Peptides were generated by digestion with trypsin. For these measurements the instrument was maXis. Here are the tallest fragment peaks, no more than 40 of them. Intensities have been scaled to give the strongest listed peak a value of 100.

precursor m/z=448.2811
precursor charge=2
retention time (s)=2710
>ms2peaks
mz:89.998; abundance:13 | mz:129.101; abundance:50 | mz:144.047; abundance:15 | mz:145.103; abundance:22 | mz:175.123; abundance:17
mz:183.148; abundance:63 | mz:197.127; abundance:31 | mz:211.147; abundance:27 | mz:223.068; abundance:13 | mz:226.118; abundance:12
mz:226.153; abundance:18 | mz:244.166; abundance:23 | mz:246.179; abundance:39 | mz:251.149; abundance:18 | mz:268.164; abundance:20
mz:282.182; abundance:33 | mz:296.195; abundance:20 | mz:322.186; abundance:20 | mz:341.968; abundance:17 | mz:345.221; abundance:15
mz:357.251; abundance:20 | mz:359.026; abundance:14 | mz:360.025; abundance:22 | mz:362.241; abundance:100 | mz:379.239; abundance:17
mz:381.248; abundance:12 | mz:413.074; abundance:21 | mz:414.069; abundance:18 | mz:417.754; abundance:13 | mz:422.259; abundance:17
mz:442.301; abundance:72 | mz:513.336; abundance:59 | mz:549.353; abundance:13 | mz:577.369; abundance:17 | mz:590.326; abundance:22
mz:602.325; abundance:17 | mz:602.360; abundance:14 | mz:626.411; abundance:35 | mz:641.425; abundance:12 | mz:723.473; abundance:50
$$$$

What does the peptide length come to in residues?
Residues: 9.

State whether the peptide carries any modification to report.
Negative.

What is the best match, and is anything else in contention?
ATPLAPVVK
Estimated probability: 0.95

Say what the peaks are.
129.10 → y_1-H2O
246.18 → y_2
268.16 → int. APV
282.18 → int. PLA
296.20 → int. PVV
362.24 → y_7(2+)
381.25 → int. LAPV
442.30 → y_4
513.34 → y_5
577.37 → int. PLAPVV
723.47 → y_7

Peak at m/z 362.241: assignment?
The signal at m/z 362.241 is annotated y_7(2+): the last 7 residues (PLAPVVK), charge 2+.